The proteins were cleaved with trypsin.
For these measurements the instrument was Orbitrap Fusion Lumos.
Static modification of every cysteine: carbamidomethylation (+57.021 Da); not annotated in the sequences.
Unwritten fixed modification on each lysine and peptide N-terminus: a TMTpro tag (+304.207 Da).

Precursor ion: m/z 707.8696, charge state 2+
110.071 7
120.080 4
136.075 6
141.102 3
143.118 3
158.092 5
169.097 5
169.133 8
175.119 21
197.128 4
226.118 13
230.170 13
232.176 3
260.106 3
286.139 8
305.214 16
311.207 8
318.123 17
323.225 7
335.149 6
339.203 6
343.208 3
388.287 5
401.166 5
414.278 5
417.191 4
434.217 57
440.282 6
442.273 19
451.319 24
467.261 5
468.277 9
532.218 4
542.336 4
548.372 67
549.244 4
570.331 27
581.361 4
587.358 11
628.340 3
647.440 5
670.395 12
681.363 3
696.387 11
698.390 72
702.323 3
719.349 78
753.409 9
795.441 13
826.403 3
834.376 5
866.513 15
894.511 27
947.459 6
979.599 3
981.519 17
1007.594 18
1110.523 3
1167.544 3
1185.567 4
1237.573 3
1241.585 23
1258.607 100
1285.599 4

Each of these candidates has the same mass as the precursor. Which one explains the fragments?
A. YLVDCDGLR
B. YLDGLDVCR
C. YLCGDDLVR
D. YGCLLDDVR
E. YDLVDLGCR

Result: B, YLDGLDVCR.

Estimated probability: 0.99
Assignments: 136.075 = Y immonium | 158.092 = y1-NH3 | 175.119 = y1 | 286.139 = internal LDG | 305.214 = tag ion | 318.123 = y2-NH3 | 335.149 = y2 | 401.166 = internal DGLD | 417.191 = y3-NH3 | 434.217 = y3 | 440.282 = a1 | 468.277 = b1 | 532.218 = y4-NH3 | 549.244 = y4 | 581.361 = b2 | 696.387 = b3 | 702.323 = y6-NH3 | 719.349 = y6 | 753.409 = b4 | 834.376 = y7 | 947.459 = y8 | 981.519 = b6
Likely co-fragmented peptide: HQQPVLPAGLQVPK [z=3] - 451.319 = y1 | 548.372 = y2 | 570.331 = b2 | 647.440 = y3 | 698.390 = b3 | 795.441 = b4 | 894.511 = b5 | 1007.594 = b6